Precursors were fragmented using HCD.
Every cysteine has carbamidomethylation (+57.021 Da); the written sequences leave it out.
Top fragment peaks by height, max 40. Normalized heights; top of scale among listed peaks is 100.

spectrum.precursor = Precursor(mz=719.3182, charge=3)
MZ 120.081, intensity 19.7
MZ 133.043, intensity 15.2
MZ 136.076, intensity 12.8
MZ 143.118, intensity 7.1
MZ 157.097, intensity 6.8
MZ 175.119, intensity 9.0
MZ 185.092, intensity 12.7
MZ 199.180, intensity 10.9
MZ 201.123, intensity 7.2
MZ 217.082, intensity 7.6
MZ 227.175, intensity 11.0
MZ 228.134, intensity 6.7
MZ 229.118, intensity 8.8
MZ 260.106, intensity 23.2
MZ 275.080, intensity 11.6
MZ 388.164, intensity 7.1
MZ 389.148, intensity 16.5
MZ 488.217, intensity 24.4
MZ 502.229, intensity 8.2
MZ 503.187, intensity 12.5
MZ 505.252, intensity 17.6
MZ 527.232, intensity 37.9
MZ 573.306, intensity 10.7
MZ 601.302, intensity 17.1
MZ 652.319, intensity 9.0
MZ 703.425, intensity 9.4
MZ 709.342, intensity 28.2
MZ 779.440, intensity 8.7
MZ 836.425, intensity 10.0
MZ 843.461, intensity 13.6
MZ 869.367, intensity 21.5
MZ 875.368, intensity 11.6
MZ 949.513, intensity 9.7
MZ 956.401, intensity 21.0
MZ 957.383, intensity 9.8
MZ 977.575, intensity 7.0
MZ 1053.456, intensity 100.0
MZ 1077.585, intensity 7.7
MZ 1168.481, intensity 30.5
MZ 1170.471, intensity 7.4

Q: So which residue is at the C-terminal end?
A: Arginine, symbol R.

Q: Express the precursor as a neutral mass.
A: The neutral mass is 2154.933 Da, from (m/z − 1.00728) × 3.

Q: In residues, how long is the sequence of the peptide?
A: Residue count: 18.

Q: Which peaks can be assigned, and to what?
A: {"175.119": "y1", "505.252": "y4", "652.319": "y5", "709.342": "y6", "869.367": "y7", "956.401": "y8", "1053.456": "y9", "527.232": "y9 2+", "1168.481": "y10", "260.106": "b2", "488.217": "b4", "601.302": "b5", "875.368": "b7", "573.306": "a5", "157.097": "int PS-CO", "185.092": "int PS", "201.123": "int LD-CO", "228.134": "int NI", "229.118": "int LD", "275.080": "int CN", "388.164": "int ICN", "389.148": "int CLD", "502.229": "int CLDI", "120.081": "imm F", "133.043": "imm C(cam)"}

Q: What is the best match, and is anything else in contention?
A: VCLDICNIDPSCGFGSWR
Probability: 0.99

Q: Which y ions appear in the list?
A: y1, y4, y5, y6, y7, y8, y9 and y10.

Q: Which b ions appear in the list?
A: b2, b4, b5 and b7.